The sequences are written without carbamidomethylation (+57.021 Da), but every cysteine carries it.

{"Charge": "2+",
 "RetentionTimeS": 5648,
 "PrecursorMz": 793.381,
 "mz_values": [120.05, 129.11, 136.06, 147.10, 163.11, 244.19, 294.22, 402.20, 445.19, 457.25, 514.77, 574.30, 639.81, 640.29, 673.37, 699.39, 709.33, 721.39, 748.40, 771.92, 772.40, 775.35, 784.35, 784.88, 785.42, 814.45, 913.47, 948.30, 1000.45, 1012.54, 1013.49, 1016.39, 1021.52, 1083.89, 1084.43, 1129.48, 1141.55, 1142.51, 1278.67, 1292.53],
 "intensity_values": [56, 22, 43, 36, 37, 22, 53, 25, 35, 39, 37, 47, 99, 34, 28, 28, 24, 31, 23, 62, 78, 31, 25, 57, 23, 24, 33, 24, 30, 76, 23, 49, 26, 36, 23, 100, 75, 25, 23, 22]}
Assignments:
147.10	y1
294.22	y2
457.25	y3
699.39	y5
814.45	y6
913.47	y7
1012.54	y8
1141.55	y9
1278.67	y10
639.81	y10(2+)
721.39	y11(2+)
445.19	b3
574.30	b4
673.37	b5
772.40	b6
1016.39	b8
1129.48	b9
1292.53	b10
129.11	y1-H2O
784.35	p-H2O(2+)
120.05	immonium F
136.06	immonium Y
1013.49	y8 13C
1142.51	y9 13C
Best candidate: [+43.0058]-TYHEVVDEIYFK
Posterior probability: 85%
Modifications: carbamylation on the N-terminus
Elemental formula: C74H104N16O23
Monoisotopic mass: 1584.7460 Da
Bonds covered: 11 of 11
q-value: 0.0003
Measured neutral mass: 1584.747 Da
Order taken from the database: none

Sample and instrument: The sample derives from Homo sapiens. Digestion protease: trypsin. MS instrument: Orbitrap Fusion Lumos | fragmentation: HCD. The fragment scans are low resolution (about ±0.5 m/z).